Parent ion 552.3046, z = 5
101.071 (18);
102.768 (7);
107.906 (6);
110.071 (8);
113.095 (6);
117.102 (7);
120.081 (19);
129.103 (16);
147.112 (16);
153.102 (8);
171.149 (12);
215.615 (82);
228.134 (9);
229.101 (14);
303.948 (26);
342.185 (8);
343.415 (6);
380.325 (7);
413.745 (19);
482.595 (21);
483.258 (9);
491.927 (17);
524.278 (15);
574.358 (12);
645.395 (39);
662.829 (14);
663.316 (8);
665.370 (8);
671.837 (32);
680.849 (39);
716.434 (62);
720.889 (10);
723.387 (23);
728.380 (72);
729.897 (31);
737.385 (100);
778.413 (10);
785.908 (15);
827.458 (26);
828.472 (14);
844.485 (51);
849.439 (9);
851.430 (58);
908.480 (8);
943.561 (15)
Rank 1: KAVAWLHDHAGSSIPMLVQAANSLLK, 90%
Modifications: none
Monoisotopic mass: 2756.4796 Da
Precursor error: +2.5 ppm
Share of listed intensity explained: 65%
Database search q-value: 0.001
Protein match: von Willebrand factor A domain-containing protein 5A (Vwa5a, Q99KC8)
Residues: 758-783
Neutral mass: 2756.487 Da
Residues the ladder does not order: K1-S13, N22-L25
Matched peaks: imm. Q 101.07, imm. H 110.07, y(1)-H2O 129.10, y(1) 147.11, int(VQ) 228.13, int(PM) 229.10, int(IPM) 342.19, y(8)-H2O++ 413.75, b(14)+++ 491.93, b(15)+++ 524.28, y(5) 574.36, y(6) 645.40, b(13)-H2O++ 671.84, b(13)++ 680.85, y(7) 716.43, b(14)-H2O++ 728.38, b(14)++ 737.39, b(15)++ 785.91, y(8)-NH3 827.46, y(8) 844.49, b(16)++ 851.43, y(9) 943.56

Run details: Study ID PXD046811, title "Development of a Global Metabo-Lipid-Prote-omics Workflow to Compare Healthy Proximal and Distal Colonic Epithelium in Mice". The sample is from Mus musculus. Sample details: genotype: wild type; health: healthy. The proteins had been digested by trypsin. MS instrument: Q Exactive HF-X | fragmentation: HCD.